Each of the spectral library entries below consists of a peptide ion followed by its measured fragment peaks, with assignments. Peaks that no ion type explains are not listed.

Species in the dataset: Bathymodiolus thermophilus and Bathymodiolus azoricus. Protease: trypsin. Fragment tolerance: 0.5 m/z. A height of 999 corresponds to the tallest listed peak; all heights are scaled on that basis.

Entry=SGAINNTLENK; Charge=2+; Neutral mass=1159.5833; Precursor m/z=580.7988
m/z, INTENSITY, annotation
216.21, 211, b3
261.29, 231, y2
301.24, 187, a4
329.41, 205, b4
372.33, 160, y3-H2O
390.38, 158, y3
426.33, 107, b5-NH3
473.40, 200, y8²⁺
503.30, 322, y4
504.35, 129, y4 M+1
508.91, 151, y9²⁺
537.38, 111, y10²⁺
557.26, 129, b6
571.53, 630, precursor-H2O²⁺
604.51, 260, y5
605.50, 82, y5 M+1
641.39, 124, b7-NH3
658.39, 136, b7
718.43, 298, y6
753.51, 138, b8-H2O
754.51, 173, b8-NH3
771.61, 100, b8
815.49, 91, y7-NH3
832.47, 999, y7
833.58, 303, y7 M+1
882.63, 62, b9-H2O
900.47, 238, b9
945.67, 252, y8
Est. probability: 0.99

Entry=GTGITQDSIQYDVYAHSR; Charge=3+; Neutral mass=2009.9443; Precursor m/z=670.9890
m/z, INTENSITY, annotation
329.27, 30, b4
561.74, 111, y14³⁺
612.65, 106, y16-H2O³⁺ or y16-NH3³⁺
618.52, 92, y16³⁺
626.26, 21, y10²⁺
633.51, 44, y5
634.44, 12, y5 M+1
727.51, 194, y12²⁺
791.59, 196, y13²⁺
842.09, 999, y14²⁺
898.65, 39, y15²⁺
927.16, 236, y16²⁺
Est. probability: 0.99